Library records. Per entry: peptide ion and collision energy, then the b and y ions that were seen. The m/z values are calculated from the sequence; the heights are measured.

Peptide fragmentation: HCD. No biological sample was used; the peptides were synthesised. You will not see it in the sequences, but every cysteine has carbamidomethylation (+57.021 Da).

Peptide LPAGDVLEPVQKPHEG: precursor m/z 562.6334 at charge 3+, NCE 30
205.082 = 3 y(2)
211.144 = 18 b(2)
282.181 = 5 b(3)
339.203 = 2 b(4)
342.141 = 9 y(3)
348.177 = 3 y(6)^2
397.711 = 3 y(7)^2
439.194 = 32 y(4)
446.238 = 100 y(8)^2
454.230 = 5 b(5)
510.759 = 6 y(9)^2
553.298 = 47 b(6)
567.289 = 20 y(5)
616.835 = 6 y(11)^2
666.382 = 15 b(7)
674.349 = 6 y(12)^2
695.347 = 28 y(6)
702.859 = 20 y(13)^2
738.378 = 28 y(14)^2
741.409 = 4 b(14)^2
786.904 = 21 y(15)^2
794.416 = 12 y(7)
795.425 = 29 b(8)
891.468 = 63 y(8)
892.477 = 28 b(9)
1020.511 = 9 y(9)
1133.595 = 4 y(10)

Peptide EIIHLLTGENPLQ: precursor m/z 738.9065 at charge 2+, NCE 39
147.076 = 100 y(1)
243.134 = 18 b(2)
260.160 = 29 y(2)
356.218 = 5 b(3)
357.213 = 40 y(3)
471.256 = 3 y(4)
493.277 = 98 b(4)
606.361 = 95 b(5)
609.330 = 1 b(11)^2
719.445 = 48 b(6)
820.493 = 20 b(7)
877.514 = 12 b(8)
1006.557 = 33 b(9)
1120.600 = 48 b(10)
1121.595 = 20 y(10)

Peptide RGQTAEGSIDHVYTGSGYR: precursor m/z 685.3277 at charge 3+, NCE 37
175.119 = 14 y(1)
482.236 = 5 y(4)
514.273 = 4 b(5)
520.251 = 4 y(9)^2
539.257 = 13 y(5)
576.773 = 26 b(11)^2
626.307 = 5 b(12)^2
640.305 = 21 y(6)
643.316 = 12 b(6)
700.337 = 8 b(7)
787.369 = 19 b(8)
803.368 = 87 y(7)
900.453 = 8 b(9)
902.437 = 38 y(8)
1015.480 = 100 b(10)
1039.496 = 10 y(9)
1152.539 = 3 b(11)
1154.522 = 5 y(10)

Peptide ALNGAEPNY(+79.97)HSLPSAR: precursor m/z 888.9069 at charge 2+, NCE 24
175.119 = 7 y(1)
246.156 = 2 y(2)
299.171 = 4 b(3)
356.193 = 3 b(4)
427.230 = 10 b(5)
430.241 = 62 y(4)
543.325 = 7 y(5)
556.273 = 24 b(6)
611.274 = 37 y(10)^2
630.357 = 12 y(6)
675.796 = 17 y(11)^2
711.314 = 8 y(12)^2
739.825 = 36 y(13)^2
767.416 = 11 y(7)
796.846 = 48 y(14)^2
853.388 = 8 y(15)^2
1010.398 = 4 b(9)
1147.457 = 7 b(10)
1221.541 = 100 y(10)
1234.489 = 2 b(11)
1347.573 = 33 b(12)
1350.584 = 11 y(11)

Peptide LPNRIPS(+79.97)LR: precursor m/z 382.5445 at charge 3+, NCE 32
175.119 = 100 y(1)
211.144 = 11 b(2)
241.148 = 11 b(4)^2
276.631 = 9 y(4)^2
288.203 = 49 y(2)
481.288 = 39 b(4)

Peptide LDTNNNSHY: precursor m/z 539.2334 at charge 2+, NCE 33
182.081 = 13 y(1)
229.118 = 74 b(2)
319.140 = 69 y(2)
330.166 = 7 b(3)
406.172 = 36 y(3)
425.178 = 12 y(7)^2
520.215 = 29 y(4)
634.258 = 52 y(5)
748.301 = 56 y(6)
849.349 = 100 y(7)
896.386 = 5 b(8)
964.375 = 85 y(8)

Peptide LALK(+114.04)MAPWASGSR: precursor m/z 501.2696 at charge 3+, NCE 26
175.119 = 3 y(1)
185.128 = 26 b(2)
239.124 = 5 y(5)^2
298.213 = 2 b(3)
319.172 = 12 y(3)
371.718 = 5 b(6)^2
380.690 = 100 y(7)^2
406.204 = 67 y(4)
416.209 = 5 y(8)^2
420.244 = 6 b(7)^2
477.242 = 83 y(5)
513.284 = 4 b(8)^2
540.350 = 4 b(4)
548.802 = 6 b(9)^2
592.318 = 16 b(10)^2
602.798 = 14 y(10)^2
659.340 = 32 y(11)^2
663.321 = 43 y(6)
671.391 = 6 b(5)
694.859 = 10 y(12)^2
742.428 = 43 b(6)
760.374 = 50 y(7)
831.411 = 12 y(8)
839.481 = 6 b(7)
962.451 = 10 y(9)
1025.560 = 4 b(8)

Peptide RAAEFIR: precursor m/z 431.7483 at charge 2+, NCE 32
175.119 = 100 y(1)
288.203 = 3 y(2)
299.183 = 4 b(3)
428.225 = 44 b(4)
435.271 = 16 y(3)
564.314 = 7 y(4)
575.294 = 59 b(5)
635.351 = 20 y(5)
688.378 = 17 b(6)
706.388 = 44 y(6)